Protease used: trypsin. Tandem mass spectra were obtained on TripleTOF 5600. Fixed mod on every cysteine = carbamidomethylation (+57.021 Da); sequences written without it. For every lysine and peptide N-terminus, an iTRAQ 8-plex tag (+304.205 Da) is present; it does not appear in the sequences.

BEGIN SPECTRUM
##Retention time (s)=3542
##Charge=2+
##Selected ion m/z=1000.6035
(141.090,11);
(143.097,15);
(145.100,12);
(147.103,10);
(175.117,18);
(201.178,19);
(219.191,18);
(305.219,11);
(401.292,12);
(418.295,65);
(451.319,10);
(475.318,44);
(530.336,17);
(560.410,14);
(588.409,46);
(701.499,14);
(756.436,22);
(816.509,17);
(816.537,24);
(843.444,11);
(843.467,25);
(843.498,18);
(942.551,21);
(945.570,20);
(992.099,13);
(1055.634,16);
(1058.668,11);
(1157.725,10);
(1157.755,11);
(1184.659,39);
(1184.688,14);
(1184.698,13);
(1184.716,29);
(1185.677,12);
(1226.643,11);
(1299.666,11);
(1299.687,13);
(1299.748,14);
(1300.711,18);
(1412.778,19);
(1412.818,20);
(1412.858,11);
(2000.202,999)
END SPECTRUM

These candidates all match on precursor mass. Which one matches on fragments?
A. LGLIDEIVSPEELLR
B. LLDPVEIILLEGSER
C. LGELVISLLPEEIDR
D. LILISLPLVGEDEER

Select A (LGLIDEIVSPEELLR). Per candidate, the matched b and y ions number 15 for A, 2 for B, 5 for C and 2 for D.

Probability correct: 99%
Peak assignments: y1 (175.117); y3 (401.292); b1 (418.295); b2 (475.318); y4 (530.336); a3 (560.410); b3 (588.409); b4 (701.499); y6 (756.436); b5 (816.509); y7 (843.467); y8 (942.551); b6 (945.570); prec-NH3++ (992.099); y9 (1055.634); b7 (1058.668); b8 (1157.725); y10 (1184.659); y11 (1299.687); y12 (1412.778)